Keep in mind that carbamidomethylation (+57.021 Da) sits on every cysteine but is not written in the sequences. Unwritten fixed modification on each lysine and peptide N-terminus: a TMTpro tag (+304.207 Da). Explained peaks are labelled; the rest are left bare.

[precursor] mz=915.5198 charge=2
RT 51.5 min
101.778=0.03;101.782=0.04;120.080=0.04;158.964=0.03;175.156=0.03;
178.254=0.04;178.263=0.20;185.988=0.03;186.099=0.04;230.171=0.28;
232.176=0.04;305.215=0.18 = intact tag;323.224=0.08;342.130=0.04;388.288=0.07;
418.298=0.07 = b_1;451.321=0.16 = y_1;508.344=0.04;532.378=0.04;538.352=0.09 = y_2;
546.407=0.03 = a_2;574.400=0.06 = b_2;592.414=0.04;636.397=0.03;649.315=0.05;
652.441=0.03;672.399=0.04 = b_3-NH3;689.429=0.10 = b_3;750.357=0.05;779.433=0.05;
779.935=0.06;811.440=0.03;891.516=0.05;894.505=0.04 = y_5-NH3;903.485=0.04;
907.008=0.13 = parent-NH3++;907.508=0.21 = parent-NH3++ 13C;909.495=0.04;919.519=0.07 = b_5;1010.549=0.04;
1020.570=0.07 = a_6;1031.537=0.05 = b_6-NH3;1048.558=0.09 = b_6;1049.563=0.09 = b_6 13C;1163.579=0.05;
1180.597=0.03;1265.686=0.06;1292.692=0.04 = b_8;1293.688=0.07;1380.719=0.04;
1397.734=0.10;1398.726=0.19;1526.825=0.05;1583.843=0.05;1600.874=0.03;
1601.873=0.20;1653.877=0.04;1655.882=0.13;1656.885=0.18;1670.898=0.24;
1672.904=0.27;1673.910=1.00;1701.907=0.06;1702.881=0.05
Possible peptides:
#1 LRDTEEMLSK | confident, 99%
Formula: C66[13C]14H138N16[15N]4O25S | Monoisotopic mass: 1829.0214 Da | Intensity explained: 26% | Bonds covered: 7 of 9 | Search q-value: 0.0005 | Protein's organism: Mus musculus

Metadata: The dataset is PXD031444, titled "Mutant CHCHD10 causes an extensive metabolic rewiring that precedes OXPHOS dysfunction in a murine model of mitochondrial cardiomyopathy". The sample under study is from Mus musculus. Recorded for this sample: material: heart. Digestion enzyme: trypsin. Tandem mass spectra were obtained on Orbitrap Fusion Lumos by means of HCD fragmentation.